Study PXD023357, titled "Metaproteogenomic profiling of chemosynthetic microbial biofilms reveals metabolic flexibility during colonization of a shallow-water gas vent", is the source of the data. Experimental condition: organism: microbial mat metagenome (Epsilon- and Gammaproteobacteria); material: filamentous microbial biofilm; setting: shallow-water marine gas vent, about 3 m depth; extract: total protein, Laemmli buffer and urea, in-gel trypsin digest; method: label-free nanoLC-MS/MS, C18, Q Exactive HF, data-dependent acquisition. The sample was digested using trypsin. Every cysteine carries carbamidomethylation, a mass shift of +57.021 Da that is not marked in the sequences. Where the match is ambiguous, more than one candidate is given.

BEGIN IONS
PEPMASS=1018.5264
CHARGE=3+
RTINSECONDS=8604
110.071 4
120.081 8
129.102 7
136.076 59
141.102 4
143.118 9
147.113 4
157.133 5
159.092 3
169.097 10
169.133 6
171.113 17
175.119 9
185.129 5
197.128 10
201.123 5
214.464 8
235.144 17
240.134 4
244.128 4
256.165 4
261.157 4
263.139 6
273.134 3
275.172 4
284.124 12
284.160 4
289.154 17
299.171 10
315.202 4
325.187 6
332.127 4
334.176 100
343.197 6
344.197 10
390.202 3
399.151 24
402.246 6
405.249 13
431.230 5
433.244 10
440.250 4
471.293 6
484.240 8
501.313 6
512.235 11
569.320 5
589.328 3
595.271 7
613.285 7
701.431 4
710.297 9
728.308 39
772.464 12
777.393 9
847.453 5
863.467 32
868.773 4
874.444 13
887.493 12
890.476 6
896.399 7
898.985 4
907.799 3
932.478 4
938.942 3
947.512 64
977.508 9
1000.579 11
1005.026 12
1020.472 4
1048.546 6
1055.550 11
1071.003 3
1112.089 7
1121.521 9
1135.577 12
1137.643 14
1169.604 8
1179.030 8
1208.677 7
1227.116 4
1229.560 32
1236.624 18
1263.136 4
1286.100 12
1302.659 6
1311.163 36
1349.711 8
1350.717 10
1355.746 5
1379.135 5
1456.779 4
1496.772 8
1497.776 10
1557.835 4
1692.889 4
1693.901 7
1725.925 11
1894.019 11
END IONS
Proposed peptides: {"AVYVPADDLTDPAPATTFAHLDATVVLNR": "99%"}
PTMs: none | Chemical formula: C137H213N35O44 | Precursor error: +2.2 ppm | Backbone bonds with an ion: 23 of 28 | Measured neutral mass: 3052.557 Da | Termini: one end was not made by the enzyme
Labelled peaks:
* 110.071 = H immonium
* 120.081 = F immonium
* 136.076 = Y immonium
* 141.102 = PA-CO internal
* 143.118 = a2
* 169.097 = PA internal
* 169.133 = VP-CO internal
* 171.113 = b2
* 175.119 = y1
* 197.128 = VP internal
* 201.123 = TV internal
* 235.144 = VY-CO internal
* 240.134 = APA internal
* 263.139 = VY internal
* 284.124 = PAD internal
* 334.176 = b3
* 399.151 = PADD internal
* 402.246 = y3
* 405.249 = a4
* 431.230 = YVPA internal
* 433.244 = b4
* 501.313 = y4
* 512.235 = PADDL internal
* 569.320 = y10++
* 613.285 = PADDLT internal
* 701.431 = y6
* 772.464 = y7
* 863.467 = y16++
* 887.493 = y8
* 890.476 = y17-NH3++
* 898.985 = y17++
* 947.512 = y18++
* 1000.579 = y9
* 1005.026 = y19++
* 1055.550 = y20++
* 1112.089 = y21++
* 1137.643 = y10
* 1169.604 = y22++
* 1208.677 = y11
* 1227.116 = y23++
* 1302.659 = y25-NH3++
* 1311.163 = y25++
* 1355.746 = y12
* 1456.779 = y13
* 1557.835 = y14
* 1725.925 = y16
* 1894.019 = y18